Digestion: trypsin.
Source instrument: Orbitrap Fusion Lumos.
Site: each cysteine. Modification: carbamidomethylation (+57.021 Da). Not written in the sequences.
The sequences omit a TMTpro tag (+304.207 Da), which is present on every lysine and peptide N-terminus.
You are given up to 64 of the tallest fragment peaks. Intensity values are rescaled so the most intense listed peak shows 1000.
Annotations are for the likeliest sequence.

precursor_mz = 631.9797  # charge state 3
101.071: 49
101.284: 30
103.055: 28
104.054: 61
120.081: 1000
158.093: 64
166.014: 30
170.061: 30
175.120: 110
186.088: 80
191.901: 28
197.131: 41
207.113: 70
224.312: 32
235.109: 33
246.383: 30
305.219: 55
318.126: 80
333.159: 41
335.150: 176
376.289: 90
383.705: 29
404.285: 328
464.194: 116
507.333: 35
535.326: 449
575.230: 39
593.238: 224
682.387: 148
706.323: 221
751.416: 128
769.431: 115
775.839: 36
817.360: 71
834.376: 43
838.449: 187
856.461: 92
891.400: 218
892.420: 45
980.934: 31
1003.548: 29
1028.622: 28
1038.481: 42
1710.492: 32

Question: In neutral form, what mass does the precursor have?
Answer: 1892.917 Da, found by subtracting 1.00728 from the m/z and multiplying the difference by 3.

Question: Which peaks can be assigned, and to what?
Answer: 175.12: y1 +R, 335.15: y2 +C, 464.19: y3 +E, 593.24: y4 +E, 706.32: y5 +I, 834.38: y6 +Q, 891.40: y7 +G, 1038.48: y8 +F, 404.29: b1 +V, 535.33: b2 +M, 682.39: b3 +F, 769.43: b4 +S, 856.46: b5 +S, 158.09: y1-NH3, 318.13: y2-NH3, 575.23: y4-H2O, 817.36: y6-NH3, 751.42: b4-H2O, 838.45: b5-H2O, 376.29: a1, 507.33: a2, 186.09: int(GQ), 207.11: int(FS-CO), 235.11: int(FS), 333.16: int(FGQ), 101.07: Q immonium, 104.05: M immonium, 120.08: F immonium

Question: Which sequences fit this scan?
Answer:
1) VMFSSFGQIEECR: confident

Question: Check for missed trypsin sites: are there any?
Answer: No missed sites.

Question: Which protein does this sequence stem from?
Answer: CUGBP Elav-like family member 1 (Celf1, P28659), residues 126 to 138.